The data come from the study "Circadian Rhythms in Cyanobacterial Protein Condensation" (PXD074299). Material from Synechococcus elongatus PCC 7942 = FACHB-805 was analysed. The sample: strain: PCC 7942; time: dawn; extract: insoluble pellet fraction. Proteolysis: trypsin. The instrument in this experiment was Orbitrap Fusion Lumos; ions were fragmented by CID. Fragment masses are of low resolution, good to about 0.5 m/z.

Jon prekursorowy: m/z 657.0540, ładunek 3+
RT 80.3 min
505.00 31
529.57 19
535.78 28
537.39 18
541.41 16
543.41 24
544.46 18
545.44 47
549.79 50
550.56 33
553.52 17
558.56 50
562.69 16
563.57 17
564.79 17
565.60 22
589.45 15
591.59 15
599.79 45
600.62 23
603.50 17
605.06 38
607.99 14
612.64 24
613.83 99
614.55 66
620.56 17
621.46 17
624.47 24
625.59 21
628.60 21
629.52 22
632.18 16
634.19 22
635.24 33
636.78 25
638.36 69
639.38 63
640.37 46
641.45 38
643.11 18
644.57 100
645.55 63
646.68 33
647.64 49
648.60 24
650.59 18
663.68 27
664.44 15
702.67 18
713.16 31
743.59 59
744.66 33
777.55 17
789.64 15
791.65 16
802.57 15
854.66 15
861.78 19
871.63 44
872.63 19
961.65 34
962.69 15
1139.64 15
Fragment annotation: y(5) at 545.44, y(6) +V at 644.57, y(7) +V at 743.59, y(8) +Q at 871.63, y(9)^2 +H at 505.00, y(10)^2 +D at 562.69, b(3) +[+229.1629]-LFV at 589.45, b(5) +LS at 789.64, b(7) +GD at 961.65, b(8)^2 +H at 549.79, b(9)^2 +Q at 613.83, b(10)^2 +V at 663.68, b(11)^2 +V at 713.16, y(7) M+1 at 744.66, y(8) M+1 at 872.63, b(7) M+1 at 962.69
Likeliest peptide: [+229.1629]-LFVLSGDHQVVGVITR
Match confidence: near certain, 99%
Other contenders: none close
Modifications: a TMT 6/10/11-plex tag on the N-terminus; Theoretical neutral mass: 1968.1359 Da; Mass error: +2.1 ppm; Explained intensity: 33%; Backbone bonds with an ion: 8 of 15; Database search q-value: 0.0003; Protein: CBS (SEM0025, Q8GJL5); Neutral mass: 1968.140 Da